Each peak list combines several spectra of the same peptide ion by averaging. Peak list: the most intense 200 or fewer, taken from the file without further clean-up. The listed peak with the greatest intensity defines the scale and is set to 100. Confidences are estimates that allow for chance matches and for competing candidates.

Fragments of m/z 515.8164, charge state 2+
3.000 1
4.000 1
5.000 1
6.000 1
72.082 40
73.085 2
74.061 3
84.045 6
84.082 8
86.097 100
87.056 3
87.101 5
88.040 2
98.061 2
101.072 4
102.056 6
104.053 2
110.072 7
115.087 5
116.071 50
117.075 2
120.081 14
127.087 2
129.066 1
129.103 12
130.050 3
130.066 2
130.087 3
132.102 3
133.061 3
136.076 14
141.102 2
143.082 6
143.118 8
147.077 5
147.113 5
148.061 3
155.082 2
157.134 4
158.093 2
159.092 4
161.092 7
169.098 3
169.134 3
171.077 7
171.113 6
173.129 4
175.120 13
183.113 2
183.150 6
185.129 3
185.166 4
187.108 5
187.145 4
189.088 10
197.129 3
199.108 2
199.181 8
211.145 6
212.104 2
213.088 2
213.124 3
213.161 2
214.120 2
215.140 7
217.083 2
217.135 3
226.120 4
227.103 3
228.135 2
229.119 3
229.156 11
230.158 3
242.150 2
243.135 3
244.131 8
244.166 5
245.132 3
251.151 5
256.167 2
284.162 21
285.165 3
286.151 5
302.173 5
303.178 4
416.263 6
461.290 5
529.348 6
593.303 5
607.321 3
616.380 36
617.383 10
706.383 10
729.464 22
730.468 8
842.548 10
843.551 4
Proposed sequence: STLLSLIQR (0.99)
PTMs: none; Formula: C45H83N13O14; Intensity explained: 43%; Source protein: Multidrug resistance-like ATP-binding protein MdlA (mdlA, P77265); Organism: Escherichia coli; Order not fixed by the main ion series: S1-T2, I7-Q8
Labelled peaks: 175.120 = y1; 416.263 = y3; 529.348 = y4; 616.380 = y5; 729.464 = y6; 842.548 = y7; 189.088 = b2; 302.173 = b3; 158.093 = y1-17; 285.165 = y2-18; 286.151 = y2-17; 171.077 = b2-18; 284.162 = b3-18; 161.092 = a2; 74.061 = imm(T); 84.045 = imm(Q-17); 86.097 = imm(L/I); 101.072 = imm(Q); 87.101 = imm(L/I) 13C; 617.383 = y5 13C; 730.468 = y6 13C; 843.551 = y7 13C

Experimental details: Origin (species): Escherichia coli. The data were collected using HCD fragmentation.